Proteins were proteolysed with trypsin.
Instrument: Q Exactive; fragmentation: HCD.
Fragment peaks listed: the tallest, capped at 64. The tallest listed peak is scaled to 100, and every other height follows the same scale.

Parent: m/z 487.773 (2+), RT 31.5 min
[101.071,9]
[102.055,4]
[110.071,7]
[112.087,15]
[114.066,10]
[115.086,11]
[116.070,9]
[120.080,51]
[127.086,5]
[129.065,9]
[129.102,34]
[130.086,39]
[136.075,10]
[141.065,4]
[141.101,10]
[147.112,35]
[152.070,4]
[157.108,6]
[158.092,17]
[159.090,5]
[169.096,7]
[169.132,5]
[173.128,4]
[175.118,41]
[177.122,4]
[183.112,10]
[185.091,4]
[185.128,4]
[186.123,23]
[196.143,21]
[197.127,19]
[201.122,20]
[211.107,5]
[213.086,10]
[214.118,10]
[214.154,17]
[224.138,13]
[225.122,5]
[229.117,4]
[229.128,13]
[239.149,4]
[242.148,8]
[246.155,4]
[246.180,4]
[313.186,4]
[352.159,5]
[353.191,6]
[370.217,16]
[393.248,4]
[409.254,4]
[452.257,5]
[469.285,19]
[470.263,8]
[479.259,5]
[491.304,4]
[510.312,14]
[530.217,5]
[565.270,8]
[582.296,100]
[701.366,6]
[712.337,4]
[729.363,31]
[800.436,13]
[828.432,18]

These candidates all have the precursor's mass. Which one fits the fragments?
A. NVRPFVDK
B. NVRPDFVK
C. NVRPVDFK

Candidate B. b and y ion matches: 4 for A, 8 for B and 4 for C.

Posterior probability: 0.98
Ions assigned:
112.087  Imm-R-NH3
120.080  Imm-F
129.102  y1-H2O
130.086  y1-NH3
147.112  y1
185.091  internal-PD-CO
186.123  a2
213.086  internal-PD
214.118  b2
246.180  y2
353.191  b3-NH3
370.217  b3
393.248  y3
479.259  parent-NH3++
565.270  b5-NH3
582.296  b5
701.366  a6
712.337  b6-NH3
729.363  b6
800.436  a7
828.432  b7